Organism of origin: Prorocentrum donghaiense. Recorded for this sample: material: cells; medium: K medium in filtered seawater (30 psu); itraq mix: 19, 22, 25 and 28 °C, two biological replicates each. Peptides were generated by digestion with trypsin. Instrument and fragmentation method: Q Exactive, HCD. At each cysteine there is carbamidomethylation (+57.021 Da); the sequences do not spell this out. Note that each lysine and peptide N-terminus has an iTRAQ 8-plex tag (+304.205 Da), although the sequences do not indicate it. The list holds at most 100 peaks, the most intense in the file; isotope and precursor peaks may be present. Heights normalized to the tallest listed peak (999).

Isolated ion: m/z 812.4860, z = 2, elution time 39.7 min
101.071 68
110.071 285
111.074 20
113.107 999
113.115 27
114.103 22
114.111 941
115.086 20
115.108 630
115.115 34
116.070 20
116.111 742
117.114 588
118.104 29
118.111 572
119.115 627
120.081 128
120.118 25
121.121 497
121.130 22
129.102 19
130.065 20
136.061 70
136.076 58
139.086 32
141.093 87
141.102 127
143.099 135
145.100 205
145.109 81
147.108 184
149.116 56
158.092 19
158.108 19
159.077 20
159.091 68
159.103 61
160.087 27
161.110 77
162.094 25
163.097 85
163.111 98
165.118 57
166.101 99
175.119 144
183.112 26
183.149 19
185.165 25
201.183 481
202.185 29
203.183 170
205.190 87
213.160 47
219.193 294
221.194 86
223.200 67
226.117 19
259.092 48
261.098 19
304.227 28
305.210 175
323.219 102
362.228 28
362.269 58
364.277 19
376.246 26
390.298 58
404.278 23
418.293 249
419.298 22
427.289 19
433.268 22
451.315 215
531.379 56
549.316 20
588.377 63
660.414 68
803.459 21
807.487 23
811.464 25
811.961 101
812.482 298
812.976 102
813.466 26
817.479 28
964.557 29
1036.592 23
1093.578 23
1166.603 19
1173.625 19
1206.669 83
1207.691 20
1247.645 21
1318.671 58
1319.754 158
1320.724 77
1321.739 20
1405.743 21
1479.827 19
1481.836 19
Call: ILEFTQHK (very strong, 99%)
Precursor mass error: -1.9 ppm | Explained intensity: 62% | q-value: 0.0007 | Protein: PUM-HD domain-containing protein (PCOR1329_LOCUS26351, A0ABN9S426) | Residues: 44-51 | Measured neutral mass: 1622.957 Da | Residues the ladder does not order: T5-Q6
Fragment annotation: y1+ at 451.32, y2+ at 588.38, y4+ at 817.48, y5+ at 964.56, y6+ at 1093.58, y7+ at 1206.67, b1+ at 418.29, b2+ at 531.38, b3+ at 660.41, b4+ at 807.49, b6+ at 1036.59, a1+ at 390.30, p++ at 812.48, imm Q at 101.07, imm H at 110.07, whole tag at 305.21, tag reporter at 113.11, tag reporter at 113.12, tag reporter at 114.10, tag reporter at 114.11, tag reporter at 115.11, tag reporter at 115.12, tag reporter at 116.11, tag reporter at 117.11, tag reporter at 118.10, tag reporter at 118.11, tag reporter at 119.12, tag reporter at 120.12, tag reporter at 121.12, imm H isotope at 111.07, b1+ isotope at 419.30